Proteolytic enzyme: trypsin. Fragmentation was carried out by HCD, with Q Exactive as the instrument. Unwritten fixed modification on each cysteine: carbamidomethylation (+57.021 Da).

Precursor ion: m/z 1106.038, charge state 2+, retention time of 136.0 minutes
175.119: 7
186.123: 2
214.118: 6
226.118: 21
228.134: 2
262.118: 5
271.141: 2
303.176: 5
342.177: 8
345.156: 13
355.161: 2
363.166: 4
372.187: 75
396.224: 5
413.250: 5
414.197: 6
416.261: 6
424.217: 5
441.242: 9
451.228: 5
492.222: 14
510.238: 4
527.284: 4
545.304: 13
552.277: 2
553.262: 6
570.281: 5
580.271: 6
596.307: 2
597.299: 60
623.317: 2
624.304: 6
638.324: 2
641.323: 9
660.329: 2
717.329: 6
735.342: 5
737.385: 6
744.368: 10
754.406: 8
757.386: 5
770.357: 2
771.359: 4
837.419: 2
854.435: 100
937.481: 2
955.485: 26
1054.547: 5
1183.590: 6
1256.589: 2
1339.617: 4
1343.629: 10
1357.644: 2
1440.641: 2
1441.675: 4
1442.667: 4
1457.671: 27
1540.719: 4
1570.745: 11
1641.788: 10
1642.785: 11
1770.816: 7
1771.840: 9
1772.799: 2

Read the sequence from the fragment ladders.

The uncharged mass of the precursor at m/z 1106.038 (2+) is 2210.061 Da.

Start at 19.018 (water plus a proton) and follow the y series from the C-terminus:
y1 175.119: +156.101 = R
y2 303.176: +128.057 = Q
y3 416.261: +113.085 = L/I
y4 545.304: +129.043 = E
y5 660.329: +115.025 = D
y6 757.386: +97.057 = P
y7 854.435: +97.049 = P
y8 955.485: +101.050 = T
y9 1054.547: +99.062 = V
y10 1183.590: +129.043 = E
y11 1343.629: +160.039 = C(+57.02)
y12 1457.671: +114.042 = N
y13 1570.745: +113.074 = L/I
y14 1641.788: +71.043 = A
y15 1770.816: +129.028 = E
What is left from the last y ion to MH+: 440.25 = a gap (residues unknown)

The b series is read from the N-terminus and starts from a proton (1.007):
b ion 228.134: +227.127 = a mass that would fit A + R, or L/I + N, or Q + V
b ion 342.177: +114.043 = N
b ion 441.242: +99.065 = V
b ion 570.281: +129.039 = E
b ion 641.323: +71.042 = A
b ion 754.406: +113.083 = L/I
b ion 1256.589: +502.183 = a gap (residues unknown)
b ion 1357.644: +101.055 = T

Sequence with mass gaps: [gap 227.127]NVEALNCEVTPPDELQR. Mass does not tell L from I, so L stands for either.

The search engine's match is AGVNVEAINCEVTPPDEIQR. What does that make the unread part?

AGV accounts for the 227.127 gap (calc. 227.127).
The peptide's calculated mass is 2210.064 Da.

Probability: 0.99
Ions assigned:
y1	175.119
internal VN-28	186.123
internal VN	214.118
b3	228.134
internal GVN	271.141
y2	303.176
b4	342.177
a5	413.250
internal NVEA	414.197
y3	416.261
b5-17	424.217
b5	441.242
y4-18	527.284
y4	545.304
b6-18	552.277
b6-17	553.262
b6	570.281
b7-18	623.317
b7-17	624.304
b7	641.323
y5	660.329
b8-17	737.385
b8	754.406
y6	757.386
y7-17	837.419
y7	854.435
y8-18	937.481
y8	955.485
y9	1054.547
y10	1183.590
b12	1256.589
b13-18	1339.617
y11	1343.629
b13	1357.644
y12-17	1440.641
y12	1457.671
y13	1570.745
y14	1641.788
y14 13C	1642.785
y15	1770.816